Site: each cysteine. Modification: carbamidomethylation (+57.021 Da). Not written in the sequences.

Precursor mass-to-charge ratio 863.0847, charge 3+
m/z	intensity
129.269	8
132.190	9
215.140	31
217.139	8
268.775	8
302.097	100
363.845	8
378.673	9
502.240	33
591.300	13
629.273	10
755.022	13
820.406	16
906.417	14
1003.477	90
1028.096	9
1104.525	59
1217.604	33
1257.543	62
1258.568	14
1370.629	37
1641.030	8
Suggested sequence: MLLEHFDANEGIITPWESDLEK
Match probability: 90%
Elemental formula: C116H175N27O38S | Calculated monoisotopic mass: 2586.2312 Da | Precursor mass error: +0.4 ppm | Intensity explained: 66% | Organism: Liquorilactobacillus hordei
Marked peaks:
ion	m/z
y8	1003.477
b11	1257.543
y9	1104.525
b12	1370.629
y8++	502.240
y10	1217.604
internal-IT	215.140
y7	906.417
y5	591.300
b11++	629.273
a2	217.139

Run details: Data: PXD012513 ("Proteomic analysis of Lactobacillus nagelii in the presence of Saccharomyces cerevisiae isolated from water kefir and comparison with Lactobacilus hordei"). The sample: organism: Liquorilactobacillus hordei; strain: TMW 1.1822; material: whole culture cells; treatment: none (single culture); time: 10 hour; medium: water kefir medium. Protein cleavage by trypsin. The instrument was Q Exactive HF, and the fragmentation method was HCD.